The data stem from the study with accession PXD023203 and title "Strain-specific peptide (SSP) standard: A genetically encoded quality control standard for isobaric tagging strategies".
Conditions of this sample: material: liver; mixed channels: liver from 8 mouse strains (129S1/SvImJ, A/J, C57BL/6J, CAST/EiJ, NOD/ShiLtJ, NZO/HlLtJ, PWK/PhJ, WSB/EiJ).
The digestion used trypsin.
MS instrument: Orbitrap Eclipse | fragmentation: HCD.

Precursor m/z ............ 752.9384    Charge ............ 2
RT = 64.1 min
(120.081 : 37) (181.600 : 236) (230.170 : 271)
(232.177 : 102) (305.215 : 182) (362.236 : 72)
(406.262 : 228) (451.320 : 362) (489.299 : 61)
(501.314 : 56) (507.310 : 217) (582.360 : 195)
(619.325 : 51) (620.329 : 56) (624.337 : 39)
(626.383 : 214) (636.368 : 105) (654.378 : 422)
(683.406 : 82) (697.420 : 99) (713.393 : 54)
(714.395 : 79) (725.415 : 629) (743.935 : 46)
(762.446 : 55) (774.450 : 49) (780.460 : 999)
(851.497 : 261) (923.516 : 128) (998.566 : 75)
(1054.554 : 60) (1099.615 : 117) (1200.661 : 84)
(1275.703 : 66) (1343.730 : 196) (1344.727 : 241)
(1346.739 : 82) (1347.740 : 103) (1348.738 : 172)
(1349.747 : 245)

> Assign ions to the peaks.
120.081 -> Imm-F, 305.215 -> cleaved tag, 406.262 -> b1, 451.320 -> y1, 489.299 -> b2-H2O, 507.310 -> b2, 582.360 -> y2, 626.383 -> a3, 636.368 -> b3-H2O, 654.378 -> b3, 683.406 -> y3, 697.420 -> a4, 725.415 -> b4, 743.935 -> precursor-H2O++, 762.446 -> y4-H2O, 780.460 -> y4, 851.497 -> y5, 923.516 -> b6, 998.566 -> y6, 1054.554 -> b7, 1099.615 -> y7

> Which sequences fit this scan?
(+304.21)-TTFAPTMK(+304.21)
Posterior probability: 99%
Could also be: none

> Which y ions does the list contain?
y1, y2, y3, y4, y5, y6 and y7.

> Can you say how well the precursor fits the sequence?
The theoretical m/z is 752.9381, which gives an error of +0.4 ppm.

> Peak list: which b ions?
b1, b2, b3, b4, b6 and b7.

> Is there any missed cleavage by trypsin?
The peptide contains none.